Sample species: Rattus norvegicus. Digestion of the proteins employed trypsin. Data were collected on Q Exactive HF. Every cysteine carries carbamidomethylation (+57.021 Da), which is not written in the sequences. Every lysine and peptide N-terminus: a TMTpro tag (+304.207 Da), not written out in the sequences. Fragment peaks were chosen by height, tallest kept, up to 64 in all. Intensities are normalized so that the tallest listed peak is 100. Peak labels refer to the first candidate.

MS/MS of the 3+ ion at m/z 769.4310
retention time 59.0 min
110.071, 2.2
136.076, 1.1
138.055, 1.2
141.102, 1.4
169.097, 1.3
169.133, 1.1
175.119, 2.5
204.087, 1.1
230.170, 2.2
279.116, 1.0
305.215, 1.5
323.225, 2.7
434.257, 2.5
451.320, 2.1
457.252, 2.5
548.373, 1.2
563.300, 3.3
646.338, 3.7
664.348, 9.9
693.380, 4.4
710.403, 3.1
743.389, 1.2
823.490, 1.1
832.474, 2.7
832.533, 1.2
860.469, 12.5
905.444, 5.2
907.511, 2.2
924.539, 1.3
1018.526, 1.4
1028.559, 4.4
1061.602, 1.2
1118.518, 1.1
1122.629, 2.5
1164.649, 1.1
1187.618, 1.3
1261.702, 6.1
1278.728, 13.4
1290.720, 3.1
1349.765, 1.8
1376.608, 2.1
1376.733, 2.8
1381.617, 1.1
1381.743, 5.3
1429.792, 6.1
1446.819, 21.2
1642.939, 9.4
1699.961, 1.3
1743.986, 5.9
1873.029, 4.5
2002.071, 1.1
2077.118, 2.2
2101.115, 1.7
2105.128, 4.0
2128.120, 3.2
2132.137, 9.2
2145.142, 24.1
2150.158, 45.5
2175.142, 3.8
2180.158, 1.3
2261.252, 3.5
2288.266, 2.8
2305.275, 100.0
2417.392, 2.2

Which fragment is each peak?
1446.819 = y14, 1278.728 = y12, 860.469 = b5, 664.348 = b3, 1642.939 = y16, 1429.792 = y14-NH3, 1261.702 = y12-NH3, 1743.986 = y17, 1873.029 = y18, 693.380 = y6-NH3, 1028.559 = b7, 646.338 = b3-H2O, 563.300 = b2, 710.403 = y6, 832.474 = a5, 434.257 = b1, 457.252 = y4, 175.119 = y1, 907.511 = y8-NH3, 1349.765 = y13, 305.215 = intact tag, 924.539 = y8, 743.389 = b4-H2O, 823.490 = y7, 1164.649 = y11-NH3

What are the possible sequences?
EETPVPAPGSITIPRPQGR, 99%